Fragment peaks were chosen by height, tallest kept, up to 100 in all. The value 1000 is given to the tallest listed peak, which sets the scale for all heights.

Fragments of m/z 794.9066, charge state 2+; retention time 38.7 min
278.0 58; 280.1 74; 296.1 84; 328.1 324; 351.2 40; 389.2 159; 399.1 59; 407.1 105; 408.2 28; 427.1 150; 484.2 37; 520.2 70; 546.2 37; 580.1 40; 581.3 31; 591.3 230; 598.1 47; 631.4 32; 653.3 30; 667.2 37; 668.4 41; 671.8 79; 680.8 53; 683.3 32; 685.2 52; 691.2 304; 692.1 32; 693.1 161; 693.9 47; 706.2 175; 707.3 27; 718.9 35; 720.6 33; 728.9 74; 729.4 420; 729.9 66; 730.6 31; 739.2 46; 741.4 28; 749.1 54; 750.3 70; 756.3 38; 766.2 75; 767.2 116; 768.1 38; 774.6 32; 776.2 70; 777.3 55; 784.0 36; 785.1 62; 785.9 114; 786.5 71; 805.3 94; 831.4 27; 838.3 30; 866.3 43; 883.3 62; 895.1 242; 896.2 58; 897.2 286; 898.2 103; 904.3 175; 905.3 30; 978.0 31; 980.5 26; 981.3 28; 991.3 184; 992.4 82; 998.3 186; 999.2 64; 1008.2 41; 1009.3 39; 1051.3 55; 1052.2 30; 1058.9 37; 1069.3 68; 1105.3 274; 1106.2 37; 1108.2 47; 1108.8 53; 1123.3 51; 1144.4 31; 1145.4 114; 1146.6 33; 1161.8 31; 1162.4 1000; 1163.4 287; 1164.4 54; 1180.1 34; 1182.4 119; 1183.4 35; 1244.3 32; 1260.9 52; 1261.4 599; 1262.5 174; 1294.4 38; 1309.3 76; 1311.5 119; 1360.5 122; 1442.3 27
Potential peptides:
1) MPVVGNSVVDAIEMK - 99%
PTMs: none | Monoisotopic mass: 1587.8001 Da | Precursor mass error: -0.9 ppm | Explained intensity: 64% | Bond coverage: 13 of 14 | Protein's organism: Halobacterium salinarum | Stretches of unproven order: M14-K15
Peak assignments:
278.0	y2
328.1	b3
399.1	a4
407.1	y3
408.2	y3 isotope
427.1	b4
484.2	b5
520.2	y4
580.1	b6-H2O
591.3	y5
598.1	b6
667.2	b7-H2O
685.2	b7
706.2	y6
707.3	y6 isotope
729.4	y14 2+
766.2	b8-H2O
767.2	b8-NH3
768.1	b8-NH3 isotope
785.9	parent-H2O 2+
805.3	y7
866.3	b9-NH3
883.3	b9
904.3	y8
905.3	y8 isotope
981.3	b10-NH3
991.3	y9
992.4	y9 isotope
998.3	b10
999.2	b10 isotope
1051.3	b11-H2O
1052.2	b11-H2O isotope
1069.3	b11
1105.3	y10
1106.2	y10 isotope
1144.4	y11-H2O
1145.4	y11-NH3
1162.4	y11
1163.4	y11 isotope
1182.4	b12
1183.4	b12 isotope
1261.4	y12
1262.5	y12 isotope
1294.4	b13-NH3
1311.5	b13
1360.5	y13

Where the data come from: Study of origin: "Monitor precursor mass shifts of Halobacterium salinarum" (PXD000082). The study's record names Halobacterium salinarum and Homo sapiens. Recorded for this sample: strain: NRC-1; material: gas vesicle-depleted cell lysate; medium: complex Halobacterium medium with trace metals (CM+). Proteolysis was carried out with trypsin. Mass spectrometer: LTQ Orbitrap. Fragmentation method: CID. MS2 resolution: low (0.5 m/z tolerance).